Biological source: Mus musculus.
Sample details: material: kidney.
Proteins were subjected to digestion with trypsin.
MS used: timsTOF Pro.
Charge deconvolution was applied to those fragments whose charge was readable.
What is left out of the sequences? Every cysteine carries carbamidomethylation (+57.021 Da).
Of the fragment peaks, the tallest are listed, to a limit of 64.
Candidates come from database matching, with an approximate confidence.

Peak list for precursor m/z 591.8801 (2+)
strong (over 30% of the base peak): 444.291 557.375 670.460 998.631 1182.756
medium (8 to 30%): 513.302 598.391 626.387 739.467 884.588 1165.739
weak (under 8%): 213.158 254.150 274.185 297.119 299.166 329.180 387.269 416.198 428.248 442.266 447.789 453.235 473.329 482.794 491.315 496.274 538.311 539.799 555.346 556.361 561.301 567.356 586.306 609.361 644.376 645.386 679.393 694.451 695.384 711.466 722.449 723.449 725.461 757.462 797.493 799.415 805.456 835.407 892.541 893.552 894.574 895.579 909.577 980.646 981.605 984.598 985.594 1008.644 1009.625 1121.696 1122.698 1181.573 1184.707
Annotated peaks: y2 274.185, y3 387.269, y4 444.291, y5 557.375, y6 670.460, y7 884.588, y8 998.631, y9++ 556.361, b3 299.166, b4 513.302, b5 626.387, b6 739.467, b8 909.577, b9 1008.644, y8-NH3 981.605, y8-NH3++ 491.315, b4-NH3 496.274, b5-NH3 609.361, b6-NH3 722.449, b8-NH3 892.541, a5 598.391, a9 980.646, prec 1182.756, internal LV 213.158, internal NK[+86.0368] 329.180, internal INK[+86.0368] 442.266, internal INK[+86.0368]L 555.346
Match: AINK[+86.0368]LIGLVR (0.90)
Formula: C54H99N15O14 | Calculated monoisotopic mass: 1181.7496 Da | Precursor mass error: -3.3 ppm | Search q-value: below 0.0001 | Species: Mus musculus | Precursor neutral mass: 1181.746 Da | Residues whose order the peaks leave open: none